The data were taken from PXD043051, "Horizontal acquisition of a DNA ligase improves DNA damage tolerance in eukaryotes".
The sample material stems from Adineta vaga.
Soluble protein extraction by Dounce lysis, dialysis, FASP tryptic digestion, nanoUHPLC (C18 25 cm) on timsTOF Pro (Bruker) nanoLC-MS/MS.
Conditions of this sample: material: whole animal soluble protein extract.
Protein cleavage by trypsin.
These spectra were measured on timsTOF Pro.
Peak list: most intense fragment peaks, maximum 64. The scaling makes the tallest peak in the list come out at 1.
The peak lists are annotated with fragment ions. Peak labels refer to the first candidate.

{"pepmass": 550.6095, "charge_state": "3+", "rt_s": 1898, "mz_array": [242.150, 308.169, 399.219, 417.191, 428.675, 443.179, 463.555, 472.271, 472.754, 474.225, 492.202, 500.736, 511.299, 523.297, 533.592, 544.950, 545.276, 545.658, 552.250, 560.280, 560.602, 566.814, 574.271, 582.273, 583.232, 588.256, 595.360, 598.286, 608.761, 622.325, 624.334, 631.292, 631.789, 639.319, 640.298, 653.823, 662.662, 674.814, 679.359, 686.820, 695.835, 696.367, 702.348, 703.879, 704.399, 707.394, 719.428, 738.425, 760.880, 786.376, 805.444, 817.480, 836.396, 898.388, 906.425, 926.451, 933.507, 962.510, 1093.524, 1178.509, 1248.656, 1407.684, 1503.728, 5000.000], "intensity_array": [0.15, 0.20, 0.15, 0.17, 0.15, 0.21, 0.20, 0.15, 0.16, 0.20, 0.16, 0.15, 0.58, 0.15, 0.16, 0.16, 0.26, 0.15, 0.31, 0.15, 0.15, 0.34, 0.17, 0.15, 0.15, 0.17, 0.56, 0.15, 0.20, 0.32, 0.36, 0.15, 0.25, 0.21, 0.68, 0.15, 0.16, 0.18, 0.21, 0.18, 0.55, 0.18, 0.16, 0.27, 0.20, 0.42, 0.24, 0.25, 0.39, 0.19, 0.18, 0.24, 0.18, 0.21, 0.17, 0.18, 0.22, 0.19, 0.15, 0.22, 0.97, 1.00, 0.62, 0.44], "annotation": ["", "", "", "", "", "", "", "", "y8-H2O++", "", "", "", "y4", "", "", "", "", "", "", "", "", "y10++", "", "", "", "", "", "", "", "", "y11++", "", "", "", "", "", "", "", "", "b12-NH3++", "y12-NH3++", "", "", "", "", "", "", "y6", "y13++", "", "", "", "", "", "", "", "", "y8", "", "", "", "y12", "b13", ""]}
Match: ELC(+57.02)DGLHSNIHLNK
ID confidence: 99%
Chemical formula: C69H112N22O23S
Theoretical neutral mass: 1648.7991 Da
Share of listed intensity explained: 28%